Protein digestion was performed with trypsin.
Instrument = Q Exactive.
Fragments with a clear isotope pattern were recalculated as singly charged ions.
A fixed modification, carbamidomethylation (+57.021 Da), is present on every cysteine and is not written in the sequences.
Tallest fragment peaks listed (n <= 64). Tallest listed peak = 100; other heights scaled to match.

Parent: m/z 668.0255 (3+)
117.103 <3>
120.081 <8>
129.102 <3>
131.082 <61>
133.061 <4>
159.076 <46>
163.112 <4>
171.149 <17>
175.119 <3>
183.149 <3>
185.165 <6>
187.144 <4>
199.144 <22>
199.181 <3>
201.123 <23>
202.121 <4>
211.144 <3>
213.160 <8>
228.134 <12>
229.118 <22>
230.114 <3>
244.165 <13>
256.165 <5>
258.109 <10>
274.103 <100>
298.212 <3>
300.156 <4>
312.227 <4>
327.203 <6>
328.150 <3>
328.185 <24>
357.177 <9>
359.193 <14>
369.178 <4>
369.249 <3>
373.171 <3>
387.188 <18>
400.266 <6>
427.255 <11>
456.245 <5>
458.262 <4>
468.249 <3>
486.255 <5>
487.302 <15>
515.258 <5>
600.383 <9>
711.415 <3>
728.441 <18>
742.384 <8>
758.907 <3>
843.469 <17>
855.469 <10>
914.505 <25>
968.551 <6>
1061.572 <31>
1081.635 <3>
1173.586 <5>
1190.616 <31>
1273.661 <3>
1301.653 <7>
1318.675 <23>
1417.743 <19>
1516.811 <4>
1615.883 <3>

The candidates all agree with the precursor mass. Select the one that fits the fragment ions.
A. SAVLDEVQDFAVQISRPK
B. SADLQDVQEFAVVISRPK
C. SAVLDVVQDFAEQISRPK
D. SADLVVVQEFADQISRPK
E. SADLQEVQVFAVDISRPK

D: SADLVVVQEFADQISRPK.

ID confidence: 0.99
Interpreted peaks: 120.081 immonium F | 129.102 y1-H2O | 131.082 a2 | 159.076 b2 | 171.149 VV-CO internal | 185.165 LV-CO internal | 199.144 VV internal | 201.123 IS internal | 213.160 LV internal | 228.134 VQ internal | 229.118 DL internal | 230.114 QE-CO internal | 244.165 y2 | 258.109 QE internal | 274.103 b3 | 298.212 VVV internal | 300.156 ADL internal | 312.227 LVV internal | 327.203 VVQ internal | 328.185 DLV internal | 357.177 VQE internal | 359.193 a4 | 369.178 b4-H2O | 387.188 b4 | 400.266 y3 | 427.255 DLVV internal | 456.245 VVQE internal | 458.262 a5 | 468.249 b5-H2O | 486.255 b5 | 487.302 y4 | 600.383 y5 | 711.415 y6-NH3 | 728.441 y6 | 758.907 y13++ | 843.469 y7 | 914.505 y8 | 1061.572 y9 | 1173.586 y10-NH3 | 1190.616 y10 | 1301.653 y11-NH3 | 1318.675 y11 | 1417.743 y12 | 1516.811 y13 | 1615.883 y14